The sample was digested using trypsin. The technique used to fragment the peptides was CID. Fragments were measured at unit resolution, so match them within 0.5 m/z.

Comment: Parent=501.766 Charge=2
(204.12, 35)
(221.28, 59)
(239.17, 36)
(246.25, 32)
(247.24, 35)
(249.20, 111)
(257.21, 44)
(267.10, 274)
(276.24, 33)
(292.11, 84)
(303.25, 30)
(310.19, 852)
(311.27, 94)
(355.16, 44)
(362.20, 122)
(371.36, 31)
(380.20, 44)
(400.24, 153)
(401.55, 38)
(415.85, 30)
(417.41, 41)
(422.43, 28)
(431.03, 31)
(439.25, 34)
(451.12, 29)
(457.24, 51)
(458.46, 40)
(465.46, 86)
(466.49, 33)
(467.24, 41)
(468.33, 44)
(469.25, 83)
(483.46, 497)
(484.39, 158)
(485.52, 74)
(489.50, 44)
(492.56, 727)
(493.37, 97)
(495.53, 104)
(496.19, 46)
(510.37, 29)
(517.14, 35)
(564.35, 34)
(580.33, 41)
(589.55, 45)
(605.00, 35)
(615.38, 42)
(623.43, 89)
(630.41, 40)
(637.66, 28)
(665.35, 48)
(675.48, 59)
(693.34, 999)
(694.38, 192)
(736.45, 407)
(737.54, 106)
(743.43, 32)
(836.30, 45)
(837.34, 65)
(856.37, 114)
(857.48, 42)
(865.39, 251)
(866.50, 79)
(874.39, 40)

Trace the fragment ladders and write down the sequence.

The precursor's neutral mass is 1001.517 Da, given m/z 501.766 and charge 2+.

In the y series, reading runs from the C-terminus and begins at water plus a proton (19.018):
y2 310.19: +291.17 = a gap that may be K/Q + Y (this step gives no order)
y3 439.25: +129.06 = E
y5 623.43: +184.18 = a gap that may be A + L/I, or P + S (this step gives no order)
y6 736.45: +113.02 = L/I
y7 865.39: +128.94 = E
How far from the last y ion to MH+? 137.13 = H

b ions read from the N-terminal end; the starting point is a proton (1.007):
b2 267.10: +266.09 = a gap that may be C + Y, or E + H (this step gives no order)
b3 380.20: +113.10 = L/I
b5 564.35: +184.15 = a gap that may be A + L/I, or P + S (this step gives no order)
b6 693.34: +128.99 = E
b7 856.37: +163.03 = Y
From the last b ion up to MH+ less water: 128.14 = K/Q

Partial sequence: HEL{184.15}EY(K/Q). L is written for L/I.

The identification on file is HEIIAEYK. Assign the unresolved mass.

- IA: calculated 184.121, observed 184.15
Peptide mass: 1001.518 Da (calculated).

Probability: 99%
Fragment ions: b6 (693.34), y2 (310.19), prec-H2O²⁺ (492.56), y6 (736.45), b2 (267.10), y7 (865.39), b6 iso1 (694.38), b3-H2O (362.20), b7 (856.37), b2-H2O (249.20), y6 iso1 (737.54), y5 (623.43), y2-H2O (292.11), y7 iso1 (866.50), a6 (665.35), b3 (380.20), b7 iso1 (857.48), a2 (239.17), y3 (439.25), b5 (564.35)